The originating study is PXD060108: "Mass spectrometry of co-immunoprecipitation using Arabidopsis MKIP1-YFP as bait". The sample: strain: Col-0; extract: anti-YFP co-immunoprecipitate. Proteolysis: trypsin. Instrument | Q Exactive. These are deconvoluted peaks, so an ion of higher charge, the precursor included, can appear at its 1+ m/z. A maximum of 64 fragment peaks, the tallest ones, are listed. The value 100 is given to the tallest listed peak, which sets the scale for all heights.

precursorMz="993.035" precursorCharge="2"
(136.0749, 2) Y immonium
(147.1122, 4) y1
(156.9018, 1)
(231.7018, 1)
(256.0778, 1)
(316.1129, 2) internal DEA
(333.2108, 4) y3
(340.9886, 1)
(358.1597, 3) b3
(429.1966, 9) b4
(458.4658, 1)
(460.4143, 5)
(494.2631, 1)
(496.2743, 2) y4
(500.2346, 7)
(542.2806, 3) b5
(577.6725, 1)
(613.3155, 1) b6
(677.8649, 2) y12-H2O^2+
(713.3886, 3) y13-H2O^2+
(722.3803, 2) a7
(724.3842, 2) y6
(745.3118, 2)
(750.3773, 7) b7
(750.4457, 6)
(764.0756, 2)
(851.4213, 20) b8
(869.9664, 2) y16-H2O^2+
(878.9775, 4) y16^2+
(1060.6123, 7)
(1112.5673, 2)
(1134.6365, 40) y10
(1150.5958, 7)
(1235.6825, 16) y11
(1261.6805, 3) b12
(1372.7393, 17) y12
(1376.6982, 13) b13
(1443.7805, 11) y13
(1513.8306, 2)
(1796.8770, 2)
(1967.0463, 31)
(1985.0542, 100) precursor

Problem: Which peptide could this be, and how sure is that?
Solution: IDEAIAHTPTVIDLYSVK [99%]

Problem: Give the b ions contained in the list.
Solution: b3, b4, b5, b6, b7, b8, b12 and b13.

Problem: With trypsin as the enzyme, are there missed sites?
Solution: Missed cleavages: none.

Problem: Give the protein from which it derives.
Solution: N-terminal acetyltransferase A complex auxiliary subunit NAA15 (NAA15, Q8VZM1), residues 403 to 420 (not unique: other genes encoding it, 2).